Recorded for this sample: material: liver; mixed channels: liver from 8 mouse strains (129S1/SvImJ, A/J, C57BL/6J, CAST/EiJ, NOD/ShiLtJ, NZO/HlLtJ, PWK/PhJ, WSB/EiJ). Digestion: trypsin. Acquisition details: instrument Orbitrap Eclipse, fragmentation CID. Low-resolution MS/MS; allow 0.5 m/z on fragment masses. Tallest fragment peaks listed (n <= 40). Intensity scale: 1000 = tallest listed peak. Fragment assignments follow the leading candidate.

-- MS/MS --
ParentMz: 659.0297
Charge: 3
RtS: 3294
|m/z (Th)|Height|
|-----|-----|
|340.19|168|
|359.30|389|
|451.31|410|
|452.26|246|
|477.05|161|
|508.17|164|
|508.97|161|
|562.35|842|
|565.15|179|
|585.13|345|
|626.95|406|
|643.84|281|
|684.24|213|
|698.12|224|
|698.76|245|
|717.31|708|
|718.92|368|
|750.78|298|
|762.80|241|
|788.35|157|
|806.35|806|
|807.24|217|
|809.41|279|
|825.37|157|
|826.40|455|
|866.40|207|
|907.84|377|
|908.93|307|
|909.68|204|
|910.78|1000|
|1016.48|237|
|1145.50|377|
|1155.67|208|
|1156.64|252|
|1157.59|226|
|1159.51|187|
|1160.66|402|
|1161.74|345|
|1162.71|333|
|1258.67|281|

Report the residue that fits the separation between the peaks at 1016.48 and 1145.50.
Peak-to-peak difference 129.02; matches glutamate (E), residue mass 129.04.

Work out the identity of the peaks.
451.31 -> y1 | 717.31 -> y3 | 359.30 -> y3^2+ | 585.13 -> y7^2+ | 806.35 -> b5 | 1016.48 -> b7 | 1145.50 -> b8 | 1258.67 -> b9 | 698.76 -> b10^2+ | 762.80 -> b11^2+ | 562.35 -> y2-18 | 788.35 -> b5-18 | 807.24 -> b5 isotope

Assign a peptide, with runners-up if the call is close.
1) (+304.21)-GDNQSPIELHT(+27.99)K(+304.21) (0.90)

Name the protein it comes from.
Carbonic anhydrase 3 (Ca3, P16015), residues 25 to 36.

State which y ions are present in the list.
y1, y3 and y7.

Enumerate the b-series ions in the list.
b5, b7, b8, b9, b10 and b11.